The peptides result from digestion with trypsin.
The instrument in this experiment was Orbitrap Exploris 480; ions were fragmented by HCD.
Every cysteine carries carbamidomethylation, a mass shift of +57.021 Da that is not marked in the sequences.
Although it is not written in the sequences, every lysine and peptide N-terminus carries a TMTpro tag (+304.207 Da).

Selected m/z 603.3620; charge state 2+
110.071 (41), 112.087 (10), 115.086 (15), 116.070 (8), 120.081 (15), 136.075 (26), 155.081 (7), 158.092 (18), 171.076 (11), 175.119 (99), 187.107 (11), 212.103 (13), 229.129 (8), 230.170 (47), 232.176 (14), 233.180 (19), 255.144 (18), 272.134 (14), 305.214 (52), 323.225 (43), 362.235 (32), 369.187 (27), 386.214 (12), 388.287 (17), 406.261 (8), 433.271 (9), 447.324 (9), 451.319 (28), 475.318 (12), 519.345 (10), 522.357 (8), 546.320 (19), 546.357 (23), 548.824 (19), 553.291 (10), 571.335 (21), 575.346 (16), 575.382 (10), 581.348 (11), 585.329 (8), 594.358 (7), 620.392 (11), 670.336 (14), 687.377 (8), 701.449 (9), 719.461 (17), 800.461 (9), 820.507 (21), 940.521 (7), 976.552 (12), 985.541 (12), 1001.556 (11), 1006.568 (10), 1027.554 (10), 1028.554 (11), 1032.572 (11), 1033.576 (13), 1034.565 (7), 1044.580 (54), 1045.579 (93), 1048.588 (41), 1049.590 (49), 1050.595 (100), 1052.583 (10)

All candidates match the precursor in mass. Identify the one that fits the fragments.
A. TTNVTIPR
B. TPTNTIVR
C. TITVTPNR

C, namely TITVTPNR. Matched b and y ions by option: 3 for A, 3 for B and 9 for C.

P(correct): 99%
Annotation:
175.119	y1+
305.214	intact tag
369.187	y3-NH3+
820.507	b5+
158.092	y1-NH3+
719.461	b4+
272.134	y2-NH3+
386.214	y3+
620.392	b3+
519.345	b2+
112.087	imm(R-NH3)
800.461	y7+
701.449	b4-H2O+
406.261	b1+
687.377	y6+
594.358	precursor-H2O++